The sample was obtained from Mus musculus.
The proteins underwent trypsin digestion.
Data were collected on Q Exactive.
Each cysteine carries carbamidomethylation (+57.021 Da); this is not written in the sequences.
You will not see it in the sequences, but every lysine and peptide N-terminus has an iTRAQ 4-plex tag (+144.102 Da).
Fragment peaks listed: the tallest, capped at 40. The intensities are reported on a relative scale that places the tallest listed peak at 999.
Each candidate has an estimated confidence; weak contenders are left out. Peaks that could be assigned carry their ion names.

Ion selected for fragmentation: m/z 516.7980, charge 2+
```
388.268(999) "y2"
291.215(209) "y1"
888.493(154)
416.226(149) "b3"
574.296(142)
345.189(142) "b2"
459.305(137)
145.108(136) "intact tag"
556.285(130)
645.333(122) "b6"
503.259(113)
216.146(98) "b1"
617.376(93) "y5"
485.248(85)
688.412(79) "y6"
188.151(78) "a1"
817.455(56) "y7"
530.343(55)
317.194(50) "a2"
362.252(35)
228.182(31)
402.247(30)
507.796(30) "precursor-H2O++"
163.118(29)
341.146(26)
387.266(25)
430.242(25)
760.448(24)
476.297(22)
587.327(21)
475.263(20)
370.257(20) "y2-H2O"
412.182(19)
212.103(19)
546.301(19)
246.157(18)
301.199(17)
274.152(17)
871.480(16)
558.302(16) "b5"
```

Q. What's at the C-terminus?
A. K, that is, lysine.

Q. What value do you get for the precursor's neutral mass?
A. Using (m/z − 1.00728) × 2, the mass is 1031.581 Da.

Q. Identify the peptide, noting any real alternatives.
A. AEAAASPK
Match confidence: confident, 98%
Next best: n/a